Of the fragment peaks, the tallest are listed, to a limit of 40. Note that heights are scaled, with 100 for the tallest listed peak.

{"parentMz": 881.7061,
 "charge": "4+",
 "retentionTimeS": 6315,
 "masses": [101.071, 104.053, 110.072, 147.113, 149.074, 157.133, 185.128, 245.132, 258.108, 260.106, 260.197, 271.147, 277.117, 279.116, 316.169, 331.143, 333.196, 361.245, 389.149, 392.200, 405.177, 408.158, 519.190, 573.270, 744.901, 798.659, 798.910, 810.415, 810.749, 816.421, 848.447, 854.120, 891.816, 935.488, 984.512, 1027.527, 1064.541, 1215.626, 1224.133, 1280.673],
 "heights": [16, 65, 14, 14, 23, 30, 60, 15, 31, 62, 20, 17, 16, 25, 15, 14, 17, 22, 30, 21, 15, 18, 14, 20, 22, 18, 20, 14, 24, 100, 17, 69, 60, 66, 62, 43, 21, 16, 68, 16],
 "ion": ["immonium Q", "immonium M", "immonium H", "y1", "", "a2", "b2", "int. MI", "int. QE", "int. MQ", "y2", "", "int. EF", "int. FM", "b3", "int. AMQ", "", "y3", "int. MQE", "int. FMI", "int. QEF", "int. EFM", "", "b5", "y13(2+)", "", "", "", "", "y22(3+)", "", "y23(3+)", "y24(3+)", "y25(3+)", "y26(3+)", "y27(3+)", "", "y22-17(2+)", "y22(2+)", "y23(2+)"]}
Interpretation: LAMQEFMILPVGAESFRDAMRLGAEVYHTLK (confidence 0.90)
Error: +3.6 ppm
Cleavages seen: 12 of 30
Observed mass: 3522.795 Da

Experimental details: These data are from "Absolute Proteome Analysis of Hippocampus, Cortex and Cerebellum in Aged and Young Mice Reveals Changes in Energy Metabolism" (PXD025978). Derived from Mus musculus. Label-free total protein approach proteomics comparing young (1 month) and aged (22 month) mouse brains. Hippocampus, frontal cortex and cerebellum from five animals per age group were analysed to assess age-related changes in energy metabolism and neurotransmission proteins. Enzymatic digestion was performed using trypsin. Recorded with HCD fragmentation (instrument: Q Exactive HF).